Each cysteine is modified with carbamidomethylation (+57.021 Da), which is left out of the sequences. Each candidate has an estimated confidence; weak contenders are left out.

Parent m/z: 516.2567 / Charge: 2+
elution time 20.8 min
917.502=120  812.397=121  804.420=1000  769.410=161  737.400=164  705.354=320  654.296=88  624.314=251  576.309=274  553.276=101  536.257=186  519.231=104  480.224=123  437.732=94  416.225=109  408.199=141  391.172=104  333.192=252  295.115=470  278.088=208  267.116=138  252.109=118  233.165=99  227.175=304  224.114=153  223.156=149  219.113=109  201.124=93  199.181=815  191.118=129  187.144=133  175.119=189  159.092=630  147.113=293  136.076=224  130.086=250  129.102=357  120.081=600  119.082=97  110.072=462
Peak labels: y1 +K (147.113), y2 +W (333.192), y4 +GY (553.276), y5 +A (624.314), y6 +I (737.400), y7++ +H (437.732), b2 +[+43.0058]-NH (295.115), b3 +I (408.199), b5 +AG (536.257), y1-H2O (129.102), y1-NH3 (130.086), b2-NH3 (278.088), b3-NH3 (391.172), b5-NH3 (519.231), a2 (267.116), imm(H) (110.072), imm(Y) (136.076), imm(W) (159.092)
Leading candidate: [+43.0058]-NHIAGYWK
Confidence: very likely, 85%
Modifications: carbamylation on the N-terminus; Chemical formula: C48H66N14O12; Mass error: +0.4 ppm; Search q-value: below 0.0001; From protein: Protein wntless homolog (Wls, Q6DID7); Precursor neutral mass: 1030.499 Da; Order taken from the database: none

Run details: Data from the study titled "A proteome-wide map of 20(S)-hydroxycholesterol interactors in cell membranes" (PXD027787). The specimen is from Mus musculus. A biotinylated, photoreactive chemoproteomics probe mimicking the osteogenic oxysterol 20(S)-hydroxycholesterol was used to map its protein interactors in membranes of living mouse fibroblasts. Probe pulldowns with competition by 20(S)-hydroxycholesterol and related sterols were quantified by TMT multiplexing or label-free analysis. Experimental condition: strain: NIH3T3; material: cell lysate; extract: biotinylated 20(S)-hydroxycholesterol probe pulldown. Peptides were generated by digestion with trypsin. The fragmentation method was HCD.